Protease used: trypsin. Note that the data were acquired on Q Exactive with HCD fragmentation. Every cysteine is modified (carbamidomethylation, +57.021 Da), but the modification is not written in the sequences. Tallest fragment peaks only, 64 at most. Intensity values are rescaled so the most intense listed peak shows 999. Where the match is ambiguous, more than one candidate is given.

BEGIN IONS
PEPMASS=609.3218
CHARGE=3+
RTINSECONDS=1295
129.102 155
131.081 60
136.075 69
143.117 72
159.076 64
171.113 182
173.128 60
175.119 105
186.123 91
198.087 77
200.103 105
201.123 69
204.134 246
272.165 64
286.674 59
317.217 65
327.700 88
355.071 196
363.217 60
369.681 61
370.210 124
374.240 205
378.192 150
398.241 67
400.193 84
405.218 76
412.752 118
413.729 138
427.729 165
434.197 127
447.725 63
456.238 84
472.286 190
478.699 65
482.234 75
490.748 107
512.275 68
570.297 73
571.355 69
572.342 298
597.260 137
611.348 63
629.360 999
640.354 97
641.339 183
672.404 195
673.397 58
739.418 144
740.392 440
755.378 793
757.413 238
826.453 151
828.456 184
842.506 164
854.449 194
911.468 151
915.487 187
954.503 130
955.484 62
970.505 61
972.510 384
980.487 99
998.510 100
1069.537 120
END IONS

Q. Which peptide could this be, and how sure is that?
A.
- DQRLGANVGSAQGPTGLGK, probability 0.99

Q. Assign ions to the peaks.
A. y7 at 629.36 | b7 at 755.38 | y8-NH3 at 740.39 | y11 at 972.51 | y6 at 572.34 | y2 at 204.13 | y8 at 757.41 | y4 at 374.24 | b8 at 854.45 | y10 at 915.49 | y9 at 828.46 | b6 at 641.34 | LG internal at 171.11 | b8^2+ at 427.73 | y1-H2O at 129.10 | a8 at 826.45 | b9 at 911.47 | b7^2+ at 378.19 | y11-H2O at 954.50 | y8-H2O^2+ at 370.21 | b11 at 1069.54 | b10-H2O^2+ at 490.75 | AQ internal at 200.10 | b10-H2O at 980.49 | y2-H2O at 186.12 | b3 at 400.19 | b9^2+ at 456.24 | b5 at 570.30 | LG-CO internal at 143.12 | y3 at 317.22 | SA internal at 159.08 | b9-NH3^2+ at 447.73 | y7-H2O at 611.35 | y11-NH3 at 955.48 | b7-NH3^2+ at 369.68 | SA-CO internal at 131.08 | y6^2+ at 286.67